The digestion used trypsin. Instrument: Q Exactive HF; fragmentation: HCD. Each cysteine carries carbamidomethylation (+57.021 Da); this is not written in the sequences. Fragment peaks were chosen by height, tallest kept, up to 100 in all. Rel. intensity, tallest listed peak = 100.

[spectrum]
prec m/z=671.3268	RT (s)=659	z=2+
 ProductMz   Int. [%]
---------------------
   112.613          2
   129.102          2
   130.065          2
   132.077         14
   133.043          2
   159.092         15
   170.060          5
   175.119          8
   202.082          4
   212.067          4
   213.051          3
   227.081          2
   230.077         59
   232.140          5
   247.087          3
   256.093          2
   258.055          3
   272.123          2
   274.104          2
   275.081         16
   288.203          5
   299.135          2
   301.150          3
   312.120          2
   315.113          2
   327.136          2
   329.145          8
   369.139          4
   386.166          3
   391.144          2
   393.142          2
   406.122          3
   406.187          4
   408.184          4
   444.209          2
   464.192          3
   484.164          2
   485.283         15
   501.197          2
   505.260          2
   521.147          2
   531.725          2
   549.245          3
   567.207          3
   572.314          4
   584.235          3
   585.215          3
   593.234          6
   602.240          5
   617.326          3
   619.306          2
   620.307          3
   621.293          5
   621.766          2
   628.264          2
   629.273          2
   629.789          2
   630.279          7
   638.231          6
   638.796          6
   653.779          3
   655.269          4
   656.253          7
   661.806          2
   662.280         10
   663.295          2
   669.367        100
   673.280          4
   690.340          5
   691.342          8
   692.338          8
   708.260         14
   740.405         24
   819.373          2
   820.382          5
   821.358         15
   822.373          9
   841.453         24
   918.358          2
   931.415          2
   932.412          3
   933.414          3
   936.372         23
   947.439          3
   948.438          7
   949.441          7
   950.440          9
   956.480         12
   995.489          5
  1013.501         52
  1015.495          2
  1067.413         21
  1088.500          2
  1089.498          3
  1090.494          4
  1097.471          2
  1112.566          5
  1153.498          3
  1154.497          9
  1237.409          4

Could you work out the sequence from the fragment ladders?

The precursor m/z of 671.3268 at charge 2+ translates to a neutral mass of 1340.639 Da.

Reading from the C-terminal end, the y series starts at water plus a proton (19.018):
y1 175.119: +156.101 = R
y2 232.140: +57.021 = G
y? 485.283: +253.143 = a gap that fits P + R (order open)
y? 572.314: +87.031 = S
y? 669.367: +97.053 = P
y? 740.405: +71.038 = A
y? 841.453: +101.048 = T
y? 956.480: +115.027 = D
y? 1013.501: +57.021 = G
y? 1112.566: +99.065 = V
From the final y ion to the full peptide (MH+): 229.08 = a gap that fits D + N (order open)

b series, N-terminal residue first, counted from a proton (1.007):
b2 230.077: +229.070 = a gap that fits D + N (order open)
b3 329.145: +99.068 = V
b4 386.166: +57.021 = G
b5 501.197: +115.031 = D
b6 602.240: +101.043 = T
b7 673.280: +71.040 = A

Together the steps give [229.070 Da]VGDTAPS[253.143 Da]GR, with each open stretch written as its mass.

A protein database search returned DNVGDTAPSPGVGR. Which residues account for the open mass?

229.070 = DN (calculated 229.070)
253.143 = PGV (calculated 253.143)
Calculated mass 1340.632 Da; observed 1340.639 Da.

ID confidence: high
Ions assigned:
y1 175.12
y2 232.14
y5 485.28
y6 572.31
y7 669.37
y8 740.41
y9 841.45
y10 956.48
y11 1013.50
y12 1112.57
b2 230.08
b3 329.15
b4 386.17
b5 501.20
b6 602.24
b7 673.28
y11-H2O 995.49
b2-H2O 212.07
b2-NH3 213.05
b3-NH3 312.12
b4-NH3 369.14
b5-NH3 484.16
b6-H2O 584.24
b6-NH3 585.22
b7-H2O 655.27
b7-NH3 656.25
a2 202.08
a3 301.15
internal GDT-H2O 256.09
internal VGD 272.12
internal GDT 274.10
Apparently also in the isolation window: NCMDIDECER, charge 2, m/z 671.25; its peaks: b2 275.08, b3 406.12, y3 464.19, b4 521.15, y4 593.23, y5 708.26, y7 936.37, y8 1067.41